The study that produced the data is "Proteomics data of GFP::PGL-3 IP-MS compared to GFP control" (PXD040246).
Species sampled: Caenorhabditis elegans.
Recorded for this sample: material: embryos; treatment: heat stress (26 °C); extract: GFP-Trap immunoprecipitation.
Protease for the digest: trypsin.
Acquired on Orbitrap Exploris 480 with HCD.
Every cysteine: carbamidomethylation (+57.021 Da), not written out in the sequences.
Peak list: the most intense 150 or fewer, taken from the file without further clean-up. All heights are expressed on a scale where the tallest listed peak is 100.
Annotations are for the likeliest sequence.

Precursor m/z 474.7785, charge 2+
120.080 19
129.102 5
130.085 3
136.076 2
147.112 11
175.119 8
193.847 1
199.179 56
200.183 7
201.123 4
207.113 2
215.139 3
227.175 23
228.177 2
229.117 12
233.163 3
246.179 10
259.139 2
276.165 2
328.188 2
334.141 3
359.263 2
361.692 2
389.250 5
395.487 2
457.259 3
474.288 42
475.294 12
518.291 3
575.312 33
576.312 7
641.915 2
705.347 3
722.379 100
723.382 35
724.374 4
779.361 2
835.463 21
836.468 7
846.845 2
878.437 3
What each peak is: 175.119 is y1 | 276.165 is y2 | 389.250 is y3 | 518.291 is y4 | 575.312 is y5 | 722.379 is y6 | 361.692 is y6^2+ | 835.463 is y7 | 227.175 is b2 | 259.139 is y2-NH3 | 705.347 is y6-NH3 | 199.179 is a2 | 215.139 is int(LT) | 334.141 is int(FGE) | 120.080 is immonium F | 200.183 is a2 13C | 228.177 is b2 13C | 576.312 is y5 13C | 723.382 is y6 13C | 836.468 is y7 13C
Assignment: ILFGELTR
Estimated confidence: 99%
Runners-up: nothing close
Calculated monoisotopic mass: 947.5440 Da
Matched intensity: 73%
Source protein: Complex I-49kD (nduf-2.2, Q22800)
Residues the ladder does not order: none